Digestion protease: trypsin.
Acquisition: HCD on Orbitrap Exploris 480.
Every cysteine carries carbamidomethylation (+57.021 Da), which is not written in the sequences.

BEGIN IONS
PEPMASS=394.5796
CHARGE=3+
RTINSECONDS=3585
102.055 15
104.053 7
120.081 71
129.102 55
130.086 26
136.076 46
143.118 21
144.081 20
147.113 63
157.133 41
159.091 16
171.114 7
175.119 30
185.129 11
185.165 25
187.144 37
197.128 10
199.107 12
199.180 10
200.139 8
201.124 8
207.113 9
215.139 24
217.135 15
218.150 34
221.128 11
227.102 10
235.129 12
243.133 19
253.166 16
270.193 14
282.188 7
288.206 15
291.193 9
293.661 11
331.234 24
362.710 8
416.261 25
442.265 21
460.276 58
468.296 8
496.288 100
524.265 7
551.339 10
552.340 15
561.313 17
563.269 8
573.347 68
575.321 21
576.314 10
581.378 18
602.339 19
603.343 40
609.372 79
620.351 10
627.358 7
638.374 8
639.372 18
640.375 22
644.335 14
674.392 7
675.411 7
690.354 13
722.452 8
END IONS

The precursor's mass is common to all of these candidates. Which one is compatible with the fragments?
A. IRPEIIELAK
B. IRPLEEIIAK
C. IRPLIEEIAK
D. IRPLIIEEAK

A, peptide IRPEIIELAK.

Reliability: 0.99
Ions assigned:
m/z 102.055: immonium E
m/z 129.102: y1-H2O
m/z 130.086: y1-NH3
m/z 147.113: y1
m/z 175.119: b3-H2O²⁺
m/z 200.139: y2-H2O
m/z 201.124: y2-NH3
m/z 218.150: y2
m/z 253.166: b2-NH3
m/z 270.193: b2
m/z 331.234: y3
m/z 442.265: y4-H2O
m/z 460.276: y4
m/z 468.296: a4
m/z 496.288: b4
m/z 581.378: a5
m/z 609.372: b5
m/z 722.452: b6